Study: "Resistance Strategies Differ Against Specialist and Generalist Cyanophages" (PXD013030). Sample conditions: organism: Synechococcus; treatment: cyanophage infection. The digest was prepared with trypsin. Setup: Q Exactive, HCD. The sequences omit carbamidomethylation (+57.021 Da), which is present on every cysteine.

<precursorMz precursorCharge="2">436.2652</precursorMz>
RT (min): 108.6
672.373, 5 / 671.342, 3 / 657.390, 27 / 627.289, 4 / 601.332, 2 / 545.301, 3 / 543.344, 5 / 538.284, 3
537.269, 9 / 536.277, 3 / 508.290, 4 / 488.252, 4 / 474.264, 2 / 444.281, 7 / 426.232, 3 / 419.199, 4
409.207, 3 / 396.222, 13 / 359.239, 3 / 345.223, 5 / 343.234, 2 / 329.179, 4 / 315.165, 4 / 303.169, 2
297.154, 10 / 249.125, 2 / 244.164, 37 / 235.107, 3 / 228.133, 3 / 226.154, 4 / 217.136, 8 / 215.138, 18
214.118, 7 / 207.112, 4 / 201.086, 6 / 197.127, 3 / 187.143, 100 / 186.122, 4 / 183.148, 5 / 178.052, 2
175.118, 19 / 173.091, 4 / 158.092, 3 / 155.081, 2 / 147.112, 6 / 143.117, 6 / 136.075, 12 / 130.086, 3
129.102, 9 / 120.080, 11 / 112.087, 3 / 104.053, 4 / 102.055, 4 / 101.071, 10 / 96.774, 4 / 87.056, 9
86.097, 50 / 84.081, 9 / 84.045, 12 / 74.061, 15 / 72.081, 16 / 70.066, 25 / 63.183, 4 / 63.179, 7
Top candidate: TLNVTVPK (prob. 0.99)
Modified residues: none; Molecular formula: C39H70N10O12; Theoretical neutral mass: 870.5175 Da; Error: -1.9 ppm; Backbone bonds with an ion: 6 of 7; Measured neutral mass: 870.516 Da
Annotation:
672.373, 5 [unassigned] / 671.342, 3 [unassigned] / 657.390, 27 [y6] / 627.289, 4 [unassigned] / 601.332, 2 [unassigned] / 545.301, 3 [unassigned] / 543.344, 5 [y5] / 538.284, 3 [unassigned]
537.269, 9 [unassigned] / 536.277, 3 [unassigned] / 508.290, 4 [unassigned] / 488.252, 4 [unassigned] / 474.264, 2 [unassigned] / 444.281, 7 [y4] / 426.232, 3 [unassigned] / 419.199, 4 [unassigned]
409.207, 3 [unassigned] / 396.222, 13 [unassigned] / 359.239, 3 [unassigned] / 345.223, 5 [unassigned] / 343.234, 2 [y3] / 329.179, 4 [b3] / 315.165, 4 [int. NVT] / 303.169, 2 [unassigned]
297.154, 10 [int. NVT-H2O] / 249.125, 2 [unassigned] / 244.164, 37 [y2] / 235.107, 3 [unassigned] / 228.133, 3 [int. LN] / 226.154, 4 [y2-H2O] / 217.136, 8 [unassigned] / 215.138, 18 [b2]
214.118, 7 [int. NV] / 207.112, 4 [unassigned] / 201.086, 6 [unassigned] / 197.127, 3 [b2-H2O] / 187.143, 100 [a2] / 186.122, 4 [int. NV-CO] / 183.148, 5 [unassigned] / 178.052, 2 [unassigned]
175.118, 19 [unassigned] / 173.091, 4 [unassigned] / 158.092, 3 [unassigned] / 155.081, 2 [unassigned] / 147.112, 6 [y1] / 143.117, 6 [unassigned] / 136.075, 12 [unassigned] / 130.086, 3 [y1-NH3]
129.102, 9 [y1-H2O] / 120.080, 11 [unassigned] / 112.087, 3 [unassigned] / 104.053, 4 [unassigned] / 102.055, 4 [unassigned] / 101.071, 10 [unassigned] / 96.774, 4 [unassigned] / 87.056, 9 [Imm-N]
86.097, 50 [Imm-L/I] / 84.081, 9 [Imm-K-NH3] / 84.045, 12 [unassigned] / 74.061, 15 [a1] / 72.081, 16 [Imm-V] / 70.066, 25 [Imm-P] / 63.183, 4 [unassigned] / 63.179, 7 [unassigned]